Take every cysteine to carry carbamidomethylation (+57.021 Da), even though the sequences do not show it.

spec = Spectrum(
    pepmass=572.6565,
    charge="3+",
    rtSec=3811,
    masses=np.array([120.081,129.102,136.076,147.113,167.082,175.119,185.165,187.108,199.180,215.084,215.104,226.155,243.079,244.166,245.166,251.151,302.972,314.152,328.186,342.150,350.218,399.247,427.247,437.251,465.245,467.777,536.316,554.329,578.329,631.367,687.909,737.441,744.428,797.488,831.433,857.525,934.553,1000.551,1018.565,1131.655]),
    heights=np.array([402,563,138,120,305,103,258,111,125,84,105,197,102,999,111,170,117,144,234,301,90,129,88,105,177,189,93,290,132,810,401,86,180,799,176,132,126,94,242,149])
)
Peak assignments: y1 at 147.113; y2 at 244.166; y8 at 797.488; y8 2+ at 399.247; y9 at 934.553; y9 2+ at 467.777; y12 2+ at 631.367; y13 2+ at 687.909; y14 2+ at 737.441; b2 at 243.079; b3 at 342.150; y1-H2O at 129.102; y2-H2O at 226.155; a2 at 215.084; a3 at 314.152; internal DV-CO at 187.108; internal DV at 215.104; internal LH at 251.151; internal VID at 328.186; internal VLH at 350.218; internal DVLH at 465.245; internal PGKATV at 554.329; y2 isotope at 245.166
Leading candidate: (pyro)-QMVIDVLHPGKATVPK
Confidence: very likely, 90%
Alternatives: n/a
Theoretical neutral mass: 1714.9440 Da; Precursor mass error: +2.1 ppm; Matched intensity: 69%; Backbone bonds with an ion: 7 of 15; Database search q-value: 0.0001; Precursor neutral mass: 1714.948 Da; Residues the ladder does not order: Q1-M2, D5-L7, P9-V14

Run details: Source species: Homo sapiens. The sample: strain: HEK293; material: cells; extract: FLAG immunoprecipitation. Protease used: trypsin. Instrument used: Q Exactive HF. Fragmentation used: HCD.